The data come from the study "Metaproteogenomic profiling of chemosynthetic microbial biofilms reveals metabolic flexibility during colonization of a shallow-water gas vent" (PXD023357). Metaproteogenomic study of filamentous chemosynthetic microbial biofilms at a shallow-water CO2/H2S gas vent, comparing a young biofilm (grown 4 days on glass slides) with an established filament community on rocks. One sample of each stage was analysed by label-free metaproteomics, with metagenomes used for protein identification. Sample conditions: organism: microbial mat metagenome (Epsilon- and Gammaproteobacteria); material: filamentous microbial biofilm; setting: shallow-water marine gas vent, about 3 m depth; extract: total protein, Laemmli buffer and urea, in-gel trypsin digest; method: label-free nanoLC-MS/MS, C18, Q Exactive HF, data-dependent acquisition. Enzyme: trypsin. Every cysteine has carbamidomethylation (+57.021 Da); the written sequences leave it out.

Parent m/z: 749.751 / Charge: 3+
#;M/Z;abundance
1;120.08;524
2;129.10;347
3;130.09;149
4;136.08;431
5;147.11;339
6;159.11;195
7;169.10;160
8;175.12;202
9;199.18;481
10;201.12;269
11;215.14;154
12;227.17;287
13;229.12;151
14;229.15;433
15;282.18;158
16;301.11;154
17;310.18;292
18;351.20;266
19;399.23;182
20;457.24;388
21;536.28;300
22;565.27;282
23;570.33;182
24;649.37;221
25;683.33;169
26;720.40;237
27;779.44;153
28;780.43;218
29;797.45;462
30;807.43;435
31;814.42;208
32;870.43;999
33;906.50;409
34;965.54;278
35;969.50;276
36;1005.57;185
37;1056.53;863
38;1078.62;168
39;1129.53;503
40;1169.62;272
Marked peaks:
ion	m/z
y(1) +K	147.11
y(2) +Y	310.18
y(3) +F	457.24
y(4) +L	570.33
y(7) +GNE	870.43
y(8) +V	969.50
y(9) +S	1056.53
y(10) +I	1169.62
b(2) +IL	227.17
b(7)	797.45
b(9) +PA	965.54
b(10) +L	1078.62
y(1)-H2O	129.10
y(1)-NH3	130.09
b(7)-H2O	779.44
a(2)	199.18
int. PA	169.10
int. IS	201.12
int. LT	215.14
int. PAL	282.18
int. GNE	301.11
imm. F	120.08
imm. Y	136.08
Best hit: ILTLNNQPALISVGNELFYK
Confidence in the match: 99%
Modified residues: none; Theoretical neutral mass: 2246.2311 Da; Explained intensity: 63%; Bond coverage: 11 of 19; Neutral mass: 2246.231 Da; Residues the ladder does not order: T3-Q7, P8-A9, G14-E16